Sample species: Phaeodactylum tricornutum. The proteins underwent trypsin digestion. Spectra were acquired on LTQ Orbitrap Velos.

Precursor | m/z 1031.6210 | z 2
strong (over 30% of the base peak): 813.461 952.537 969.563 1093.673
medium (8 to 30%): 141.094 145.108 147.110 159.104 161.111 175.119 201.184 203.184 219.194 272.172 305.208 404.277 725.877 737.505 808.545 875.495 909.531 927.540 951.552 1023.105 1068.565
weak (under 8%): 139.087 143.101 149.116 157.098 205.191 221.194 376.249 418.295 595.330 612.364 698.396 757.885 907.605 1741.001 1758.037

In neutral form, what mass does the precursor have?
2061.227 Da, from (m/z − 1.00728) × 2.

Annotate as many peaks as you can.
{"y8": 969.56, "y8-NH3": 952.54, "b5": 1093.67, "b1": 737.51, "b2": 808.55, "y2": 272.17, "y8-H2O": 951.55, "y1": 175.12, "parent-NH3++": 1023.11, "b3": 907.61, "internal PLFPSR": 698.40, "y5-NH3": 595.33, "y5": 612.36}

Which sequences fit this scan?
[iTRAQ8plex]-K[iTRAQ8plex]AVADPLFPSRPR (firm, 99%)

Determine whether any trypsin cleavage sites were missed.
The peptide has 1, after K1.

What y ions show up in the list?
y1, y2, y5 and y8.

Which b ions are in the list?
b1, b2, b3 and b5.